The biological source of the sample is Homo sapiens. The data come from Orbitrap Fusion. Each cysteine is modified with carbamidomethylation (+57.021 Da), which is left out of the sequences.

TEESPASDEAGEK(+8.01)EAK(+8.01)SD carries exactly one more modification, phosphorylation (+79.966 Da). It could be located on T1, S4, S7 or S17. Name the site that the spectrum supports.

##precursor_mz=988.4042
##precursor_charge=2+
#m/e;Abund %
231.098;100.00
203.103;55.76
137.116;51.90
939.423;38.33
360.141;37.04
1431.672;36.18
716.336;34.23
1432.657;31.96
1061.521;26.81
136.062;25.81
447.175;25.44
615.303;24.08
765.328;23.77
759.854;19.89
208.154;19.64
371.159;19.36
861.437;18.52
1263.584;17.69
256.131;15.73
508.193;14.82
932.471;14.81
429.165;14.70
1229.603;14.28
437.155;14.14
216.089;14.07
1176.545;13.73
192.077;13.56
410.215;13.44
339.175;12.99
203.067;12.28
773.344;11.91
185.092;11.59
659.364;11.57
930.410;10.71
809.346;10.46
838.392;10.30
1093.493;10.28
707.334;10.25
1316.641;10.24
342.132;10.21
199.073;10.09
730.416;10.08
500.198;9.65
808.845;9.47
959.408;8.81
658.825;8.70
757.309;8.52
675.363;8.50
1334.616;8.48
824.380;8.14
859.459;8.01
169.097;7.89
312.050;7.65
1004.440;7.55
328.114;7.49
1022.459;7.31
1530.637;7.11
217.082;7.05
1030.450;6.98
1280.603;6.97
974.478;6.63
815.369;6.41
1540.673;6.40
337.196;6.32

Checked against y3+ at 437.155, y4+ at 508.193 and y6+ at 773.344: S17 fits, no fit for S7. ion(s): b4+ at 447.175, y4+ at 508.193 and y14++ at 765.328 | fits: S17 | does not fit: S4. Looking at b2+ at 231.098, b3+ at 360.141 and b4+ at 447.175, the match is with S17, not with T1. The residue carrying it is S17: TEESPASDEAGEK(+8.01)EAK(+8.01)S(+79.97)D.

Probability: 99%
Matched peaks: 169.097 = internal-PA; 185.092 = internal-SP; 199.073 = internal-ES-H2O; 203.067 = y2-H3PO4+; 203.103 = a2+; 208.154 = internal-AK(+8.01); 217.082 = internal-ES; 231.098 = b2+; 256.131 = internal-SPA; 337.196 = internal-K(+8.01)EA; 339.175 = y3-H3PO4+; 342.132 = b3-H2O+; 360.141 = b3+; 371.159 = internal-PASD; 410.215 = y4-H3PO4+; 429.165 = b4-H2O+; 437.155 = y3+; 447.175 = b4+; 500.198 = internal-PASDE; 508.193 = y4+; 675.363 = y6-H3PO4+; 716.336 = y14-H3PO4++; 759.854 = y15-H3PO4++; 765.328 = y14++; 773.344 = y6+; 808.845 = y15++; 809.346 = y15++ isotope; 824.380 = y16-H3PO4++; 838.392 = b16++; 861.437 = y8-H3PO4+; 932.471 = y9-H3PO4+; 939.423 = p-H3PO4++; 959.408 = y8+; 1030.450 = y9+; 1061.521 = y10-H3PO4+; 1176.545 = y11-H3PO4+; 1263.584 = y12-H3PO4+; 1334.616 = y13-H3PO4+; 1431.672 = y14-H3PO4+; 1432.657 = y14-H3PO4+ isotope